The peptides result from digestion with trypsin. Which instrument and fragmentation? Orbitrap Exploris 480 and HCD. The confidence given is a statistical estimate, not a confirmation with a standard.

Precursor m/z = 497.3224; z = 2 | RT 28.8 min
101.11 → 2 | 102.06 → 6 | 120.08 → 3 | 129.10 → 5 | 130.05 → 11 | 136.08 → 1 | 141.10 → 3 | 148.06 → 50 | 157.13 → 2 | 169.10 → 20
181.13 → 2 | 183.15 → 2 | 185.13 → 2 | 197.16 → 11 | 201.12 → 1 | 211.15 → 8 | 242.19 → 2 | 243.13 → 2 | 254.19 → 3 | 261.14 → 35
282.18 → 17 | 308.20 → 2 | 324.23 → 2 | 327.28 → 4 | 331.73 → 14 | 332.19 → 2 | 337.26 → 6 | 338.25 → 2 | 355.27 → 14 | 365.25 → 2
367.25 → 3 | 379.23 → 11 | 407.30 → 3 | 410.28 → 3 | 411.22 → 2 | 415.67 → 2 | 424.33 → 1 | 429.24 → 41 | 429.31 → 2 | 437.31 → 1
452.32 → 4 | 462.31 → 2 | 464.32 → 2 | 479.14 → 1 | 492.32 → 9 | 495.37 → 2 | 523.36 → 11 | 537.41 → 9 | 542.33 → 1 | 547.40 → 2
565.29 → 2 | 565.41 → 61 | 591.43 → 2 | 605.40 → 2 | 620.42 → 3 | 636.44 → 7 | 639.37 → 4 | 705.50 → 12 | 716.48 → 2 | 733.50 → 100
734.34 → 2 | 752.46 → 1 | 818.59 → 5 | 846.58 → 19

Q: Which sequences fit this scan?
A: KILPIPAIE
Reliability: 0.99
Alternatives: none found

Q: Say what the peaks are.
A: 101.11 is a1+ | 102.06 is imm. E | 130.05 is y1-H2O+ | 141.10 is PA-CO internal | 148.06 is y1+ | 157.13 is AI-CO internal | 169.10 is PA internal | 183.15 is LP-CO internal | 185.13 is AI internal | 211.15 is LP internal | 242.19 is b2+ | 243.13 is y2-H2O+ | 261.14 is y2+ | 282.18 is IPA internal | 308.20 is PIP internal | 324.23 is ILP internal | 327.28 is a3+ | 331.73 is b6++ | 332.19 is y3+ | 337.26 is b3-H2O+ | 338.25 is b3-NH3+ | 355.27 is b3+ | 367.25 is b7++ | 379.23 is PIPA internal | 411.22 is y4-H2O+ | 424.33 is a4+ | 429.24 is y4+ | 437.31 is ILPI internal | 452.32 is b4+ | 492.32 is PIPAI internal | 537.41 is a5+ | 547.40 is b5-H2O+ | 565.41 is b5+ | 639.37 is y6+ | 705.50 is a7+ | 716.48 is b7-NH3+ | 733.50 is b7+ | 818.59 is a8+ | 846.58 is b8+

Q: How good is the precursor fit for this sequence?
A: With a calculated m/z of 497.3208, the error comes to +3.2 ppm.